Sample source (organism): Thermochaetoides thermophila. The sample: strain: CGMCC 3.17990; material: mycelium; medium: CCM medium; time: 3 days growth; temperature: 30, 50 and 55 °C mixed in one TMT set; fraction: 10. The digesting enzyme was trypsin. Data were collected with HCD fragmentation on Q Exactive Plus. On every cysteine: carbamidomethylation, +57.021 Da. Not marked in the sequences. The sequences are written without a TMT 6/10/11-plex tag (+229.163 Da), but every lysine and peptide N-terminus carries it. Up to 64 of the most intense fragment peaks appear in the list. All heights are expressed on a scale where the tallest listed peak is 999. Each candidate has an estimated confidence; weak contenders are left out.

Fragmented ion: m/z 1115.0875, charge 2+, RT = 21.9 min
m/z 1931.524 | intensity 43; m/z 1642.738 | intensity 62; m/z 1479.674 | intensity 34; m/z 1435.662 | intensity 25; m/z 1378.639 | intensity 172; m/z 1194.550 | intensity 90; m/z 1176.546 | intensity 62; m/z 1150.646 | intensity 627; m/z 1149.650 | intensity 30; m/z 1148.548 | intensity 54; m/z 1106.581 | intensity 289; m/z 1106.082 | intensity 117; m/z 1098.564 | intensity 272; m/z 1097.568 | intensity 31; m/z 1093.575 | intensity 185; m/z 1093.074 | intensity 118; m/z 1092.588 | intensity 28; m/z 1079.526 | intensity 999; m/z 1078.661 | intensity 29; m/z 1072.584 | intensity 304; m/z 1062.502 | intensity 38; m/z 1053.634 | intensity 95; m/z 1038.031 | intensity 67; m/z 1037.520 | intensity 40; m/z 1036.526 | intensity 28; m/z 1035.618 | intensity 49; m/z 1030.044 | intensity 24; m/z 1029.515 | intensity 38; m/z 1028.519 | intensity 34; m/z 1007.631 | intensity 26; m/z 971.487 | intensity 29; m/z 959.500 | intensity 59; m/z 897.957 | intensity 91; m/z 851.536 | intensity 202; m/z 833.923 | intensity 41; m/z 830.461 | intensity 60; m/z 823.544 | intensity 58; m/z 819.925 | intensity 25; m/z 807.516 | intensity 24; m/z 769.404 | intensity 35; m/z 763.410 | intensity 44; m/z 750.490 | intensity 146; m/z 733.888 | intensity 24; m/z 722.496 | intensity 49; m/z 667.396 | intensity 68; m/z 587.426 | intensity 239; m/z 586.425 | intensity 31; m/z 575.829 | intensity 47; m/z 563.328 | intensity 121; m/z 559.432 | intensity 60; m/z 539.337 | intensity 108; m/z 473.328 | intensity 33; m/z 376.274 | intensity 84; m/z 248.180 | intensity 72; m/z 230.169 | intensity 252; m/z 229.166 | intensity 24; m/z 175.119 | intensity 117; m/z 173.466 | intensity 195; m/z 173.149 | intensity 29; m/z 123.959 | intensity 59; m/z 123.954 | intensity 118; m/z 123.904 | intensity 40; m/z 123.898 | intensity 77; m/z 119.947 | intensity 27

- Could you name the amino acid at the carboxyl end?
  Arginine (R)

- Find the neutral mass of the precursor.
  First m/z − 1.00728, then × 2: 2228.160 Da.

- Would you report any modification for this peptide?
  Yes: deamidation on N6.

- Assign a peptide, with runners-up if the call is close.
  KYTPSN[+0.9840]GMQAEQFLR (high)

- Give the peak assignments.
  y1+ = 175.119, tag ion = 230.169, a1+ = 559.432, y4+ = 563.328, b1+ = 587.426, a2+ = 722.496, b9++ = 733.888, b2+ = 750.490, y6+ = 763.410, b10++ = 769.404, a3+ = 823.544, b11++ = 833.923, b3+ = 851.536, b12++ = 897.957, b13++ = 971.487, a5+ = 1007.631, b5+ = 1035.618, y9-NH3+ = 1062.502, y9+ = 1079.526, precursor-H2O++ = 1106.082, precursor-NH3++ = 1106.581, b6+ = 1150.646, y10-H2O+ = 1176.546, y10+ = 1194.550, y12+ = 1378.639, y13+ = 1479.674, y14+ = 1642.738

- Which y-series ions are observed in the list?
  y1, y4, y6, y9, y10, y12, y13 and y14.

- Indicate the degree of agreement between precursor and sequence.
  Compared with the calculated m/z (1115.0905), the error amounts to -2.7 ppm.

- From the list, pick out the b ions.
  b1, b2, b3, b5, b6, b9, b10, b11, b12 and b13.